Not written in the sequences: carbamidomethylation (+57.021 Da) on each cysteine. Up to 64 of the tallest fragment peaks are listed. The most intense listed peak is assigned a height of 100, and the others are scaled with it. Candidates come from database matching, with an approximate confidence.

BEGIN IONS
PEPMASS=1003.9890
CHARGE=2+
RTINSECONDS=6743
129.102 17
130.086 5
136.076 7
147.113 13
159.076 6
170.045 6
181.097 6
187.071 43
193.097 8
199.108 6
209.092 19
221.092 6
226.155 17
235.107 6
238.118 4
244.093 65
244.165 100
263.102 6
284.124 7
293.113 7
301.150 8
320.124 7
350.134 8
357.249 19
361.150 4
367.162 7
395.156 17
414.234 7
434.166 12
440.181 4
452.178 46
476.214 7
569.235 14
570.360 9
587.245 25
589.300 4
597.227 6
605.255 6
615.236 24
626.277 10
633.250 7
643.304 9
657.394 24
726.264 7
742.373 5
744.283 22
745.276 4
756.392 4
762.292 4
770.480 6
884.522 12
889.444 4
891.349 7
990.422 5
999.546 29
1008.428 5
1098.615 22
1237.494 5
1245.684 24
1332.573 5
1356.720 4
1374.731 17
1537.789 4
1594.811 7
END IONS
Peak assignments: y1 147.11; y2 244.17; y3 357.25; y6 570.36; y7 657.39; y8 770.48; y9 884.52; y10 999.55; y11 1098.62; y12 1245.68; y13 1374.73; y14 1537.79; y15 1594.81; b3 284.12; b6 633.25; b7 762.29; b9 1008.43; b11 1237.49; y1-H2O 129.10; y1-NH3 130.09; y2-H2O 226.16; y13-H2O 1356.72; b2-H2O 209.09; b4-H2O 395.16; b5-H2O 452.18; b6-H2O 615.24; b7-H2O 744.28; b8-H2O 891.35; b9-H2O 990.42; b12-H2O 1332.57; a2 199.11; a6 605.26; int(GE-CO) 159.08; int(GE) 187.07; int(GY-CO) 193.10; int(GY) 221.09; int(GEG) 244.09; int(YE) 293.11; int(SGGV) 301.15; int(EGY) 350.13; int(YEF) 440.18; int(FVN[Deamidated]N) 476.21; immonium Y 136.08
Possible sequences:
1) EPGEGYEFVN[Deamidated]NISGGVIPK 0.95
PTMs: deamidation on N10
Theoretical neutral mass: 2005.9633 Da
Mass error: +0.1 ppm
Matched intensity: 81%
Cleavages seen: 14 of 18
Protein match: Elongation factor G (fusA, A0AAI8MNR2)
Position in protein: 517-535
Order not shown by the fragments: E1-G3, G14-V16

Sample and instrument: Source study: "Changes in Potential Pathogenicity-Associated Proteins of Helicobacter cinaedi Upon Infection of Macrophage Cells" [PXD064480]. Source species: Helicobacter cinaedi CCUG 18818 = ATCC BAA-847. Sample details: strain: ATCC BAA-847. Cleavage enzyme: trypsin. Instrument for these spectra: Q Exactive HF.